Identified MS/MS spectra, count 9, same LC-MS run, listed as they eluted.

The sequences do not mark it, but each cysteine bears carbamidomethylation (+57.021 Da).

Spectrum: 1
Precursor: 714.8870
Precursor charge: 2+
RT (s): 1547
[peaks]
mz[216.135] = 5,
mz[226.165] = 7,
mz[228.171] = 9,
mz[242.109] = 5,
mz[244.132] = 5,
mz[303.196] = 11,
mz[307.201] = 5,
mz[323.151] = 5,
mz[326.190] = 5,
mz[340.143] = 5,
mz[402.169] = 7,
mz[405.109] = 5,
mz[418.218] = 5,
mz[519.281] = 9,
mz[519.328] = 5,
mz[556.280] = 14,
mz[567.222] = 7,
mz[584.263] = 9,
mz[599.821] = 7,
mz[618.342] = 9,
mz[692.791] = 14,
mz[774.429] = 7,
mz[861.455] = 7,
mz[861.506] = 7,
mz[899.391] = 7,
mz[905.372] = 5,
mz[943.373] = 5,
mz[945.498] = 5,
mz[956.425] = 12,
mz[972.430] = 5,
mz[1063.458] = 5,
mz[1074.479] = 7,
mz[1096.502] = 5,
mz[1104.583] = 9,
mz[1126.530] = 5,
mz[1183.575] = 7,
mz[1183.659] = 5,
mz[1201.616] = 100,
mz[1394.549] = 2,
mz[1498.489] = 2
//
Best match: VKPDQSGVVTDGVK (90%)
Annotated peaks:
- y3, 303.196
- y5, 519.281
- y6, 618.342
- y8, 774.429
- y9, 861.455
- y12, 1201.616
- b2, 228.171
- b12, 1183.575
- PDQSGV internal, 584.263

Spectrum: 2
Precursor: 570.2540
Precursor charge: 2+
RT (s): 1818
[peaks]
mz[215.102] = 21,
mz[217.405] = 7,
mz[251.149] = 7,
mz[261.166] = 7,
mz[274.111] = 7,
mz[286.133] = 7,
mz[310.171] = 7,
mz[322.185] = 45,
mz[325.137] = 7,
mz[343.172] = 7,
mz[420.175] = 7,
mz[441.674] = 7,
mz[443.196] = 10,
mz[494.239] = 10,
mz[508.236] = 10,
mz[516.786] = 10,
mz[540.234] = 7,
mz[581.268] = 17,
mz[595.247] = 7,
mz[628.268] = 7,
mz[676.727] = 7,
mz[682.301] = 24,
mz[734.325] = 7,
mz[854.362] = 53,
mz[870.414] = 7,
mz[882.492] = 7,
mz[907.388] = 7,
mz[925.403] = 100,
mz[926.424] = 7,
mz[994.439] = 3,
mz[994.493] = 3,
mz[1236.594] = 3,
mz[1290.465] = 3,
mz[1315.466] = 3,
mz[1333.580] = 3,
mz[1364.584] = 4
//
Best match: DVAGDTSGDFR (99%)
Annotated peaks:
- y2, 322.185
- y4, 494.239
- y5, 581.268
- y8, 854.362
- y9, 925.403
- b2, 215.102
- y9-H2O, 907.388
- b7-H2O, 628.268

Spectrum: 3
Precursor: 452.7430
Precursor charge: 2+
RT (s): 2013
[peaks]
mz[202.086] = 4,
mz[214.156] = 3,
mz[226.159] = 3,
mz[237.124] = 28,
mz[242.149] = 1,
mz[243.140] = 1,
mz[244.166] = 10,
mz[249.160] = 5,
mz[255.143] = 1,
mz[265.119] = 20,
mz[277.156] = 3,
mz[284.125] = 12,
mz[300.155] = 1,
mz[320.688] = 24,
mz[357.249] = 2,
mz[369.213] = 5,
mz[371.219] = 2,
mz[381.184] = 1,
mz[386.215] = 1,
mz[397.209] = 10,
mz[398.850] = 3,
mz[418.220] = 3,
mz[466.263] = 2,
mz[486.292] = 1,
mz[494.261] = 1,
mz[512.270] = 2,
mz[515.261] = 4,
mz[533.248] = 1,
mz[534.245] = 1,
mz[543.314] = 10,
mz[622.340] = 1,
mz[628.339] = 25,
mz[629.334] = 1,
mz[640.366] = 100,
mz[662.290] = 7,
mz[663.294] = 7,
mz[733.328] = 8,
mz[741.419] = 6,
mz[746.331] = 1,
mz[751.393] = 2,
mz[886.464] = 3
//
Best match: YTPGELPK (99%)
Annotated peaks:
- y2, 244.166
- y3, 357.249
- y4, 486.292
- y5, 543.314
- y6, 640.366
- y6^2, 320.688
- y7, 741.419
- b2, 265.119
- a2, 237.124
- PGE internal, 284.125
- GEL internal, 300.155
- PGEL internal, 397.209
- PGELP internal, 494.261

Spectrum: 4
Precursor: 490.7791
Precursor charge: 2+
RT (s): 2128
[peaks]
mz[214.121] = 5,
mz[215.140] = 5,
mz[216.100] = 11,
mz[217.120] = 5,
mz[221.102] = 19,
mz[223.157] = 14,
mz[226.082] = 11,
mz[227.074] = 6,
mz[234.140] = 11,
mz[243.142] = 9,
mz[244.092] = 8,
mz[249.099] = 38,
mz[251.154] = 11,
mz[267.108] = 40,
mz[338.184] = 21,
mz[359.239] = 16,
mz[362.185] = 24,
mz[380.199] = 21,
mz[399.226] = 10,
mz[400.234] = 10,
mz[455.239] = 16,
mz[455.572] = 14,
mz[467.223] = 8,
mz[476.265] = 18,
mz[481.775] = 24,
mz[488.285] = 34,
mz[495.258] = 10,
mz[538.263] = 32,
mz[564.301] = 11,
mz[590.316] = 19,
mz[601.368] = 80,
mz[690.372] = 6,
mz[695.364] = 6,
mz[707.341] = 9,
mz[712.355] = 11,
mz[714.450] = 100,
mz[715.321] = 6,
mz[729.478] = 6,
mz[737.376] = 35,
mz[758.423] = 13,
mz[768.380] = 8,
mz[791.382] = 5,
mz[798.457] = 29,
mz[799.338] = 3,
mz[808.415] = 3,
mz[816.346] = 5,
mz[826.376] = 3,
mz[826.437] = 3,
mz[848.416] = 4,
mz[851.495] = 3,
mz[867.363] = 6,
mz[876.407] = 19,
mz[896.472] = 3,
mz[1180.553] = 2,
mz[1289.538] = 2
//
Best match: EHIIEALR (98%)
Annotated peaks:
- y3, 359.239
- y4, 488.285
- y5, 601.368
- y6, 714.450
- y7, 851.495
- b2, 267.108
- b3, 380.199
- b2-H2O, 249.099
- b3-H2O, 362.185
- parent-H2O^2, 481.775

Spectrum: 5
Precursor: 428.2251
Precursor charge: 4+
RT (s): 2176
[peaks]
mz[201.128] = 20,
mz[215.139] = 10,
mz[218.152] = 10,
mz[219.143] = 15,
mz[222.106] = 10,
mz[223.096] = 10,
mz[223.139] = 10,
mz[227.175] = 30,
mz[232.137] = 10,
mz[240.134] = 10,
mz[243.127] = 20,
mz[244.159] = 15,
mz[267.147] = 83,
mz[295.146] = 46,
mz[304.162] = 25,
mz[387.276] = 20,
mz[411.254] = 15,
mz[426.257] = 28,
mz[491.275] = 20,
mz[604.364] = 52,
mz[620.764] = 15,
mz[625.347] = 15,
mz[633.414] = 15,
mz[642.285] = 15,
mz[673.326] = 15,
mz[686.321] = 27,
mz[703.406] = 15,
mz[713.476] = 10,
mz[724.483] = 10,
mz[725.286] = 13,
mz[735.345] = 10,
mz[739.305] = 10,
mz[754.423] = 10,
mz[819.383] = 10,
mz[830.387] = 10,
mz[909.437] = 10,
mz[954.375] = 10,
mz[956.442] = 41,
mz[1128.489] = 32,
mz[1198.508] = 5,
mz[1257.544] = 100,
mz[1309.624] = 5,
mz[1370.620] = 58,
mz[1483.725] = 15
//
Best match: LLIIEGDHERTEER (99%)
Annotated peaks:
- y2, 304.162
- y6, 819.383
- y7, 956.442
- y9, 1128.489
- y10, 1257.544
- y11, 1370.620
- y12, 1483.725
- b2, 227.175
- b7, 754.423
- y5-NH3, 673.326
- y10-NH3^2, 620.764

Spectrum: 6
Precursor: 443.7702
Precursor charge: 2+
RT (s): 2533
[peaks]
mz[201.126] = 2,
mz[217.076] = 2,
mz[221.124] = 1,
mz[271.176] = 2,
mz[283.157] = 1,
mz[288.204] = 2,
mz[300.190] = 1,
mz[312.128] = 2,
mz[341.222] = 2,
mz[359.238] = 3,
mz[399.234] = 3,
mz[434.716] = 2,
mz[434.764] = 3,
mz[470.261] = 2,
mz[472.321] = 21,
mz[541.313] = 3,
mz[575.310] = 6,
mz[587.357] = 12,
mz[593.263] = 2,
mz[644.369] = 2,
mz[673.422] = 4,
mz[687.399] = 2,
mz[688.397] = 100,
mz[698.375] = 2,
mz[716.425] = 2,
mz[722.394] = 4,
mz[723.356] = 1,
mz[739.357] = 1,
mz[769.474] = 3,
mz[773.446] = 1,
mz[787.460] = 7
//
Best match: VVTDLALR (99%)
Annotated peaks:
- y2, 288.204
- y3, 359.238
- y4, 472.321
- y5, 587.357
- y6, 688.397
- y7, 787.460
- b3, 300.190
- y2-NH3, 271.176
- parent-H2O^2, 434.764

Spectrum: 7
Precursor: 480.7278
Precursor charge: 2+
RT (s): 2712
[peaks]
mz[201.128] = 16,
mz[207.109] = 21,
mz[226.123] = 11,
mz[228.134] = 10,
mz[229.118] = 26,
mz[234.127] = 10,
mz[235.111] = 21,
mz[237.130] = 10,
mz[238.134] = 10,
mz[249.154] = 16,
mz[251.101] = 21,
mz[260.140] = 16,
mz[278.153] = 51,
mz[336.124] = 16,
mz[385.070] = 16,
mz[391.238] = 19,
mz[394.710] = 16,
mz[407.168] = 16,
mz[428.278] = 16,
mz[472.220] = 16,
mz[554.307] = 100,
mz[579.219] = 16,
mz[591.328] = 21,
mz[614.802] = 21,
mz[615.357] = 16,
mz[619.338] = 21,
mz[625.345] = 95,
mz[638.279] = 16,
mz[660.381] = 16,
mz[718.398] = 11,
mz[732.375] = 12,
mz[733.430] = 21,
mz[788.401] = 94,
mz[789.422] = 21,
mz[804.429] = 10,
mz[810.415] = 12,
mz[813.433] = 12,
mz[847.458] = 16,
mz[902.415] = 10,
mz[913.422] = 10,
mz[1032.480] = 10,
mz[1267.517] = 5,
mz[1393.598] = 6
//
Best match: GDYAYLMK (99%)
Annotated peaks:
- y2, 278.153
- y3, 391.238
- y4, 554.307
- y5, 625.345
- y6, 788.401
- y6^2, 394.710
- b3, 336.124
- b4, 407.168
- parent-NH3^2, 472.220
- YA internal, 235.111

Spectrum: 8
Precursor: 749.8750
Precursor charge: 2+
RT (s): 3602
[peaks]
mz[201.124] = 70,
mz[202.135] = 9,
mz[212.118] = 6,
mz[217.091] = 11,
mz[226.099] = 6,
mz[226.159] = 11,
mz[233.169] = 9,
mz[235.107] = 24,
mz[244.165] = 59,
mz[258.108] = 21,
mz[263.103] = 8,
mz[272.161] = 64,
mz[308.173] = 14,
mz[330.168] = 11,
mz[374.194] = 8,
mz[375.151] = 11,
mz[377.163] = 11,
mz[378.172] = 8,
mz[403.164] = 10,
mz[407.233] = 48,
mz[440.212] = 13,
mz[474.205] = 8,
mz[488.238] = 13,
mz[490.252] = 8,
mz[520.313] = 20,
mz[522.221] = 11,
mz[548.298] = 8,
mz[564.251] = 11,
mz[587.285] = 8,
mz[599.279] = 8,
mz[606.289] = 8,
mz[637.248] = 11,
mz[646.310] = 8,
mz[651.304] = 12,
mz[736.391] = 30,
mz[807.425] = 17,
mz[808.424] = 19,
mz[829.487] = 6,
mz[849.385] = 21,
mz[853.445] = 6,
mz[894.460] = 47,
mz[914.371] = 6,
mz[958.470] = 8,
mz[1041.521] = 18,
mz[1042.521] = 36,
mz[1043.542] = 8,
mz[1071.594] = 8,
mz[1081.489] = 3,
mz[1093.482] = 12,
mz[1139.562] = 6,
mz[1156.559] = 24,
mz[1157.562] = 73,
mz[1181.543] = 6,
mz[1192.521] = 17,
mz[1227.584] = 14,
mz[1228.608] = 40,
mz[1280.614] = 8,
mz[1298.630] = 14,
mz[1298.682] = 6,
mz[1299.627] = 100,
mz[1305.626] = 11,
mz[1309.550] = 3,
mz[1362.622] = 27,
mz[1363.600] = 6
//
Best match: SIAADFSATDIYPK (99%)
Annotated peaks:
- y2, 244.165
- y3, 407.233
- y4, 520.313
- y6, 736.391
- y7, 807.425
- y8, 894.460
- y9, 1041.521
- y10, 1156.559
- y11, 1227.584
- y12, 1298.630
- b2, 201.124
- b3, 272.161
- y12-H2O, 1280.614
- b5-H2O, 440.212
- b6-H2O, 587.285
- AAD internal, 258.108
- TDI internal, 330.168
- SATD internal, 375.151

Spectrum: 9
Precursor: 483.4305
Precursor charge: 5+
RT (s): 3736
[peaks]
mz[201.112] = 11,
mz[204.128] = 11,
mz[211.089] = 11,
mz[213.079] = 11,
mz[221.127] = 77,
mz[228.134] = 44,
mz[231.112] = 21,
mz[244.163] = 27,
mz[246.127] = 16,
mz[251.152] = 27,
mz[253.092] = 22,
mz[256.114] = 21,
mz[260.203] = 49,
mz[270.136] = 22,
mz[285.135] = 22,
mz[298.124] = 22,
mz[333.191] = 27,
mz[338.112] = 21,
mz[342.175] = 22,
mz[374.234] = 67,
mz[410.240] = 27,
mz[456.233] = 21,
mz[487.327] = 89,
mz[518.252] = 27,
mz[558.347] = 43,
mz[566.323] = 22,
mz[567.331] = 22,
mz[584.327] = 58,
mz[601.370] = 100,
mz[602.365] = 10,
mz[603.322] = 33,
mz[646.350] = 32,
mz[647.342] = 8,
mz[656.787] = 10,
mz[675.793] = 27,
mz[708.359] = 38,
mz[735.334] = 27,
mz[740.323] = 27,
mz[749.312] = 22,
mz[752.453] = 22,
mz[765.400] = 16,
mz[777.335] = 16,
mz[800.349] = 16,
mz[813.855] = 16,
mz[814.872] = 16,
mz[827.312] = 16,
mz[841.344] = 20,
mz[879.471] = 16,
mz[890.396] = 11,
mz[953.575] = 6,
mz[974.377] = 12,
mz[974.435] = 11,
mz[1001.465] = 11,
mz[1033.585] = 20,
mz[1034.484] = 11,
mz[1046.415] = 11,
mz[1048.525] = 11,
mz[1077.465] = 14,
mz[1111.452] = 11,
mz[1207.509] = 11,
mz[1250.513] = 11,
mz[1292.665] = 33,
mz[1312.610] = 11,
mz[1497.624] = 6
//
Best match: FTDDDKHDHLSWEWNLNIK (90%)
Annotated peaks:
- y3, 374.234
- y4, 487.327
- y4^2, 244.163
- y5, 601.370
- b8, 974.377
- b9, 1111.452
- b12, 1497.624
- b12^2, 749.312
- b13^2, 813.855
- b17^2, 1077.465
- y5-NH3, 584.327
- b2-H2O, 231.112
- b7-H2O, 841.344
- b10-NH3, 1207.509
- b12-H2O^2, 740.323
- a2, 221.127
- NLN internal, 342.175

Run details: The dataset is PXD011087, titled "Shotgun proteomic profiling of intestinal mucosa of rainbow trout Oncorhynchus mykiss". Species sampled: Oncorhynchus mykiss. Experimental condition: material: posterior intestinal mucosa; treatment: Yersinia ruckeri biotype 2 (A7959-11) bath exposure; time: 3 days post exposure; extract: FASP tryptic digest. Proteolysis was carried out with trypsin. The measurements were made on TripleTOF 5600.